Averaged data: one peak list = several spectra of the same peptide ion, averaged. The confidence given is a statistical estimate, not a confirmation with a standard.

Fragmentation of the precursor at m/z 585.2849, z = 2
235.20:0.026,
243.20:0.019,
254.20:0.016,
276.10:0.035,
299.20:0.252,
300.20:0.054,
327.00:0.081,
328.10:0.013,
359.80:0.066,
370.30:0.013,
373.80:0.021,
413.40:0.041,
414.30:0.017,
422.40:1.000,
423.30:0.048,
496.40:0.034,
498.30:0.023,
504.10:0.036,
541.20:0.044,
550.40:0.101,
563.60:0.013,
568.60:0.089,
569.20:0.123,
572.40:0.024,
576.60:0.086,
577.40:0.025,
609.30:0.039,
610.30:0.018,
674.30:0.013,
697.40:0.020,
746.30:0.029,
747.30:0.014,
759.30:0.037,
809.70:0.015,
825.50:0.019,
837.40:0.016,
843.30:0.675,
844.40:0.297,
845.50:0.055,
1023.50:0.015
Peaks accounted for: 276.10: y2+ +EK; 609.30: y5+ +LYG; 746.30: y6+ +H; 373.80: y6++; 843.30: y7+ +P; 422.40: y7++; 327.00: b2+ +YY; 674.30: b5+ +PHL; 837.40: b6+ +Y; 299.20: a2+; 610.30: y5+ M+1; 747.30: y6+ M+1; 844.40: y7+ M+1
Sequence: YYPHLYGEK - 0.99
Mods: none; Formula: C57H76N12O15; From protein: Hydrogenase-2 operon protein HybA (hybA, P0AAJ8); Position in protein: 246-254

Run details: Sample origin: Escherichia coli. Fragmentation by CID. Fragment masses are of low resolution, good to about 0.5 m/z.